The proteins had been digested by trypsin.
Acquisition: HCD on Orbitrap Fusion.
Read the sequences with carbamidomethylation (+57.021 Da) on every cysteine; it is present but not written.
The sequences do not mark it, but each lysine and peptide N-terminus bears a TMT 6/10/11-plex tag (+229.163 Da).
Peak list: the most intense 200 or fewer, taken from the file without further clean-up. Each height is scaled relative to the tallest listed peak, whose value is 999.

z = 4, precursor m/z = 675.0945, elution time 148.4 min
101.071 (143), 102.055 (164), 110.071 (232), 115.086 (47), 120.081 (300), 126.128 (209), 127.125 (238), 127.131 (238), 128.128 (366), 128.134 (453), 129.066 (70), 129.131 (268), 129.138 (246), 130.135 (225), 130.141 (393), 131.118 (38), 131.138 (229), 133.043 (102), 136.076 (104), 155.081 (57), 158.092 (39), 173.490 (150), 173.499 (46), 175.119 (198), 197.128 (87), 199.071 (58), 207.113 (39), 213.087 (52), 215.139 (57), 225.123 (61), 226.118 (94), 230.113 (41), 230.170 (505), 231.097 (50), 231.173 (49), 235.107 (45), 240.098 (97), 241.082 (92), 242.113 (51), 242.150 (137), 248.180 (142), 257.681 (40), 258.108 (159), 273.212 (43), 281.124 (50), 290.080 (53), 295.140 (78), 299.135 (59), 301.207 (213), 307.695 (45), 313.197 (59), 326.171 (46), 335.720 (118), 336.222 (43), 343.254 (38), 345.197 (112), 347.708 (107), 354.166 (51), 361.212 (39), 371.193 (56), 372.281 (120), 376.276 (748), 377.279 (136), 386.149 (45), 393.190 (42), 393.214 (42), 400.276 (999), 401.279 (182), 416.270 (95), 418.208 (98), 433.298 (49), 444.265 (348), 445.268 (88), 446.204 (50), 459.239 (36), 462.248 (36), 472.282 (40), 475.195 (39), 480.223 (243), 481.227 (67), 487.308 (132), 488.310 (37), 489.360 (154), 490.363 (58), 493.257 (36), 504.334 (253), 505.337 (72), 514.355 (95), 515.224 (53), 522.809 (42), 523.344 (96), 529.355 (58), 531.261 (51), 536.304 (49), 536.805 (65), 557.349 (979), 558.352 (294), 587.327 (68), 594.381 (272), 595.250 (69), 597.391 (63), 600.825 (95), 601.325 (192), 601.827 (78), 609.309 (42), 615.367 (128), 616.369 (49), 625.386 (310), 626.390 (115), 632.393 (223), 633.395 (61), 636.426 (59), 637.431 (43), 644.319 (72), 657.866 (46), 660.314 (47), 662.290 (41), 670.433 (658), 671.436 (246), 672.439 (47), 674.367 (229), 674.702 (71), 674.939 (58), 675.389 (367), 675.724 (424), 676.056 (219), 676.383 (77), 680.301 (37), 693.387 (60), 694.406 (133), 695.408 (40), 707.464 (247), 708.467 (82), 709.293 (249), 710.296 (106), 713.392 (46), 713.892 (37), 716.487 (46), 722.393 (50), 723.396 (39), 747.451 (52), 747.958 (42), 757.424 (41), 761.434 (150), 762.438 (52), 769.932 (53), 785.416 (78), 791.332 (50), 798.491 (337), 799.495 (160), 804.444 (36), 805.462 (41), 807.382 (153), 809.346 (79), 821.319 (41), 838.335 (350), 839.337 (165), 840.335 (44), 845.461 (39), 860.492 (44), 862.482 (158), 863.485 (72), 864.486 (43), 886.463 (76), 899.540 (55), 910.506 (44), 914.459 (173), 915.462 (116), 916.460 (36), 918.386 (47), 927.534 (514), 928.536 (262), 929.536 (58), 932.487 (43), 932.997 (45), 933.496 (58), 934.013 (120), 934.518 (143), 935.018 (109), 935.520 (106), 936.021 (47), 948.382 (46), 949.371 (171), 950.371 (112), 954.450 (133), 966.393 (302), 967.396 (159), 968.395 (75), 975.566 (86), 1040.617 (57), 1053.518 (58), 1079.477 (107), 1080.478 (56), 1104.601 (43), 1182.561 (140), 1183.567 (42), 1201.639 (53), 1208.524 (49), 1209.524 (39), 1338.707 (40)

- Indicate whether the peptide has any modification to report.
  No.

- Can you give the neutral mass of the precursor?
  Subtract 1.00728 from the m/z and multiply the result by 4: 2696.349 Da.

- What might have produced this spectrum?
  AVPQCEPGSGFSFELTEQQK
Estimated probability: 99%

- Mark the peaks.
  imm. Q: 101.071
imm. E: 102.055
imm. F: 120.081
tag reporter: 126.128
tag reporter: 127.125
tag reporter: 127.131
tag reporter: 128.128
tag reporter: 128.134
tag reporter: 129.131
tag reporter: 129.138
tag reporter: 130.135
tag reporter: 130.141
tag reporter: 131.138
imm. C(cam): 133.043
intact tag: 230.170
intact tag 13C: 231.173
internal-PGS: 242.113
a_1: 273.212
internal-PGSG: 299.135
b_1: 301.207
a_2: 372.281
y_1: 376.276
y_1 13C: 377.279
internal-PQC: 386.149
b_2: 400.276
b_2 13C: 401.279
internal-PGSGF: 446.204
y_2-NH3: 487.308
y_2-NH3 13C: 488.310
y_2: 504.334
y_2 13C: 505.337
a_4: 597.391
y_3-NH3: 615.367
y_3-NH3 13C: 616.369
b_4: 625.386
b_4 13C: 626.390
y_3: 632.393
y_3 13C: 633.395
a_5: 757.424
y_4: 761.434
y_4 13C: 762.438
b_5: 785.416
y_5-NH3: 845.461
y_5: 862.482
y_5 13C: 863.485
y_5 13C2: 864.486
a_6: 886.463
b_6: 914.459
b_6 13C: 915.462
b_6 13C2: 916.460
y_6: 975.566
y_7: 1104.601
y_9: 1338.707

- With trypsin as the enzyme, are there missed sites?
  There are none.

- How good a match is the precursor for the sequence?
  Error in ppm: -1.2 (calculated m/z 675.0953).

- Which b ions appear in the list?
  b1, b2, b4, b5 and b6.

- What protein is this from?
  Medium-chain specific acyl-CoA dehydrogenase, mitochondrial (ACADM, P41367), residues 27 to 46 (other genes whose proteins hold it: 7).